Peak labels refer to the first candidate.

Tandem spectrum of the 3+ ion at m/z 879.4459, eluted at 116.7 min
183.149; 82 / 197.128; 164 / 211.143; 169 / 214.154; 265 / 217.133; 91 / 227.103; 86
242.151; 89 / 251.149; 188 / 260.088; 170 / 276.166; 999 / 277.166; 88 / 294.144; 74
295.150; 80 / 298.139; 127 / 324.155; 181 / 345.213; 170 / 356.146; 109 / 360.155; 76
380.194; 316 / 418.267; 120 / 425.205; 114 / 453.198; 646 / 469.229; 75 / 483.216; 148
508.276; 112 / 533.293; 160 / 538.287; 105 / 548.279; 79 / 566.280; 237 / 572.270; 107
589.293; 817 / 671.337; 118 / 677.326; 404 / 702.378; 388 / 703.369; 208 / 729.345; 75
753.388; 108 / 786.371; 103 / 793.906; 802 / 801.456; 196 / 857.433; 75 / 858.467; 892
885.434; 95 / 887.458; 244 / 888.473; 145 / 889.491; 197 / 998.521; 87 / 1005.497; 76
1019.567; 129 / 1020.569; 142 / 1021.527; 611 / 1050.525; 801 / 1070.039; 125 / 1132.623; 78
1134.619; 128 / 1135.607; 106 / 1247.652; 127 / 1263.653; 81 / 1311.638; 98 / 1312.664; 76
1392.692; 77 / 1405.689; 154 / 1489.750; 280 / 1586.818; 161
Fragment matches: 276.166 y2; 589.293 y5; 295.150 y5 2+; 702.378 y6; 801.456 y7; 858.467 y8; 1021.527 y9; 1134.619 y10; 1263.653 y11; 1392.692 y12; 1489.750 y13; 1586.818 y14; 793.906 y14 2+; 251.149 b2; 380.194 b3; 548.279 b5; 677.326 b6; 887.458 b8; 1050.525 b9; 572.270 y5-NH3; 183.149 int. PL-CO; 211.143 int. PL; 227.103 int. EP; 298.139 int. EPA; 324.155 int. PPE; 356.146 int. PEE; 453.198 int. PPEE; 469.229 int. PEEL; 508.276 int. PAEPL; 566.280 int. PPEEL; 671.337 int. PAEPLY; 729.345 int. PPEELY
Call: LHEPAEPLYPPEELYGVIPTDTR, very strong, 99%
Modifications: none
Chemical formula: C121H182N28O38
Precursor mass error: -0.4 ppm
Intensity explained: 71%
Protein match: Acetyl/propionyl-CoA carboxylase,carboxyltransferase subunit (accB, Q1LQT1)
Observed mass: 2635.316 Da
Residues the ladder does not order: L1-H2, P4-A5, P7-L8, P19-D21, T22-R23

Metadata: The biological source of the sample is Cupriavidus metallidurans CH34. Sample conditions: medium: Tris-buffered mineral salt medium with sodium gluconate. Proteolytic enzyme: trypsin. Spectra were acquired by HCD fragmentation; the instrument was Orbitrap Exploris 480.